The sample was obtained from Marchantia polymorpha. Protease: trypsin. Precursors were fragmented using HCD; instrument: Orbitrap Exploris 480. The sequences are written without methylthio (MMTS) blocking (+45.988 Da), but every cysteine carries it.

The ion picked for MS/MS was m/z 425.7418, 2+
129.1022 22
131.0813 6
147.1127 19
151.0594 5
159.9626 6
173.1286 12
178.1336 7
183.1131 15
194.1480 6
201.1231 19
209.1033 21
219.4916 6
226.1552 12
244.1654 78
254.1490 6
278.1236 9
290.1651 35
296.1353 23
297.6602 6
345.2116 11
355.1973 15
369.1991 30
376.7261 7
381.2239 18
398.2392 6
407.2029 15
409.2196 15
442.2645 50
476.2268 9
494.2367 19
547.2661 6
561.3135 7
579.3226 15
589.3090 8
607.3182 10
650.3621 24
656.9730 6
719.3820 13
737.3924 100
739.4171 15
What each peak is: y1 at 147.1127, y2 at 244.1654, y3 at 345.2116, y4 at 442.2645, y5 at 579.3226, y5++ at 290.1651, y6 at 650.3621, y7 at 737.3924, y7++ at 369.1991, b2 at 201.1231, b4 at 409.2196, b6 at 607.3182, y1-H2O at 129.1022, y2-H2O at 226.1552, y5-H2O at 561.3135, y7-H2O at 719.3820, b2-H2O at 183.1131, b3-H2O at 254.1490, b6-H2O at 589.3090, a2 at 173.1286, a4 at 381.2239, int AH at 209.1033, int SAH-H2O at 278.1236, int SAH at 296.1353, int AHPT at 407.2029
Candidate peptides:
1. ISAHPTPK	99%
Mods: none
Theoretical neutral mass: 849.4709 Da
Source protein: dynamin GTPase (AXG93_1838s1110, A0A176WGT2)
Precursor neutral mass: 849.469 Da
Termini: one end was not made by the enzyme
Residues whose order the peaks leave open: none